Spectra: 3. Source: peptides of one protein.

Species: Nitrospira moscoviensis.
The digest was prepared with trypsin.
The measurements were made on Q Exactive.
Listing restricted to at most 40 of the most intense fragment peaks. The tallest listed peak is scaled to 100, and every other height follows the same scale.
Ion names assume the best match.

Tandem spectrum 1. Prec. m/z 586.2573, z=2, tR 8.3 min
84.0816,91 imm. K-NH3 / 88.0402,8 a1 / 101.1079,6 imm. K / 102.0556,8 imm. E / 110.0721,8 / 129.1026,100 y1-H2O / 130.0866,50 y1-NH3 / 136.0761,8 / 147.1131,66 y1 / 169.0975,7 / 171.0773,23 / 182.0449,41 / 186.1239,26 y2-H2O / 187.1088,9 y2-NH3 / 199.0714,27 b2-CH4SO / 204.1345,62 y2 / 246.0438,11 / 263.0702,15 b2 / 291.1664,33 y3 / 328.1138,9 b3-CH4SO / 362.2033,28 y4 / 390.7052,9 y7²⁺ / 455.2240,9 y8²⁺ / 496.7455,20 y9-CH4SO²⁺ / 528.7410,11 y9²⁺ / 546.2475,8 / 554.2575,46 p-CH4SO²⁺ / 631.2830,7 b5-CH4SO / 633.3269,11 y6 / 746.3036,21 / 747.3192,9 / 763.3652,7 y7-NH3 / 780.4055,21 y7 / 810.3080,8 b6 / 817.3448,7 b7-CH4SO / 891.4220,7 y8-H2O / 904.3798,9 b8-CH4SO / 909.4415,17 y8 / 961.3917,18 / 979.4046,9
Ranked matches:
1. DM[+15.9949]EFRDASGK 99%

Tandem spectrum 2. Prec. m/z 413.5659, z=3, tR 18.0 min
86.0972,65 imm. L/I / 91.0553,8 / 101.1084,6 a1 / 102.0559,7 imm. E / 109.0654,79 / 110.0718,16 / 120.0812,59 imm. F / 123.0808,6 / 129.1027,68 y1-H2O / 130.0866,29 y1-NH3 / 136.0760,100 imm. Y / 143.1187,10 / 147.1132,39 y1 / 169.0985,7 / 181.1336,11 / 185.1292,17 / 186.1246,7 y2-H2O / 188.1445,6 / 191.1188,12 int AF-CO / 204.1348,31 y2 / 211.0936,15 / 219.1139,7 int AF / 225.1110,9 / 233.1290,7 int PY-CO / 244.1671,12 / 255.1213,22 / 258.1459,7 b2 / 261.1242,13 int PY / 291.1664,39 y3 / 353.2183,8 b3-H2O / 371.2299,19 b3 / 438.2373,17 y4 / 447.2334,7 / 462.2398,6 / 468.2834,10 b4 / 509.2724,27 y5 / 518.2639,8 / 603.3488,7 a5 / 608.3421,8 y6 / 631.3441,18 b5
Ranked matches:
1. KEIPYVAFSGK 99%

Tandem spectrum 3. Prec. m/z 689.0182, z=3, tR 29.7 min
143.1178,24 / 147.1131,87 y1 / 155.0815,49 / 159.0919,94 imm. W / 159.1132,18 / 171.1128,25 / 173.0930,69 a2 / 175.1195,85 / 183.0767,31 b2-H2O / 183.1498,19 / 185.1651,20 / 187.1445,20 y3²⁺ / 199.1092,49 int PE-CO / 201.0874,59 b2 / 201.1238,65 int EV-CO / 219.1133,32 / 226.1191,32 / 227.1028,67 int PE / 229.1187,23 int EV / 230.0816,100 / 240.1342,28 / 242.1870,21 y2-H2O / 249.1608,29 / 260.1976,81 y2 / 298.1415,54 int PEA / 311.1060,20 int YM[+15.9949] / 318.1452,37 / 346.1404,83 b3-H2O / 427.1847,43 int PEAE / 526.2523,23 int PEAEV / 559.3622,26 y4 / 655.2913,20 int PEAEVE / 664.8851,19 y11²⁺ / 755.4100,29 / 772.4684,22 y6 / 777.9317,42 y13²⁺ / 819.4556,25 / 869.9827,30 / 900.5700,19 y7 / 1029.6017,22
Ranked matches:
1. EAYM[+15.9949]PEAEVEKNVWILK 99%

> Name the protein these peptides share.
Putative Quinol-cytochrome c reductase, FeS subunit, modulated with PRC-barrel (Modular protein) (NITMOv2_0734, A0A0K2G8A8).

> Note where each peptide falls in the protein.
EAYMPEAEVEKNVWILK (181-197), DMEFRDASGK (211-220), KEIPYVAFSGK (227-237).

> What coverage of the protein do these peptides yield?
That is 38 of 312 residues, so 12%.